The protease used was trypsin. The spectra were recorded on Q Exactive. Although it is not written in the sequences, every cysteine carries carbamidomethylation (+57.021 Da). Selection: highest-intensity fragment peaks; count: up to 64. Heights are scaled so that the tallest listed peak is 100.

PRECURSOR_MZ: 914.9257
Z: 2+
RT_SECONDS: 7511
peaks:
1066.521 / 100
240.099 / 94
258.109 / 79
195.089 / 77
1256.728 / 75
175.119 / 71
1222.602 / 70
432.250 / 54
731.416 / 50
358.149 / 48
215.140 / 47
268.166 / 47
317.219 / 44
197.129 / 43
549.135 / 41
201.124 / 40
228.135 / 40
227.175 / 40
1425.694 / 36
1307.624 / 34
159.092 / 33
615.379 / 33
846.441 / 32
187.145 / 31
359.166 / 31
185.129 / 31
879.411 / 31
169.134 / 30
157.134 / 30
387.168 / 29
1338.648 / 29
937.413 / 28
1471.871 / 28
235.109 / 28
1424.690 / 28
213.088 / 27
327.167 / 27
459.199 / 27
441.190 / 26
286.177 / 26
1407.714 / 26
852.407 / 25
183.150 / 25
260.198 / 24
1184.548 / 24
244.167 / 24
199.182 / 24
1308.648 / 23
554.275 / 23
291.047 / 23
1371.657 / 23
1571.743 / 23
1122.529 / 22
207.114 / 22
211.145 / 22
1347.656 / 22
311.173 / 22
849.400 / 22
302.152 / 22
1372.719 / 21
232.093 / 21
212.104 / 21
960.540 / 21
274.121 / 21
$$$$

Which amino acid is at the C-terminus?
Lysine (K).

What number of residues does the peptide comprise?
Number of residues: 16.

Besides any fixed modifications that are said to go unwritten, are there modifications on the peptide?
No, none.

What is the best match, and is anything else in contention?
1. EQFSDGVGYDWIDGLK	99%

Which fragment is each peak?
159.092: immonium W | 240.099: b2-H2O | 258.109: b2 | 260.198: y2 | 317.219: y3 | 387.168: b3-H2O | 432.250: y4 | 731.416: y6 | 846.441: y7 | 1066.521: y9 | 1222.602: y11 | 1424.690: y13 | 1425.694: y13+i | 1571.743: y14

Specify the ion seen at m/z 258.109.
Assignment for m/z 258.109: b2, i.e. the first 2 residues (EQ), charge 1+.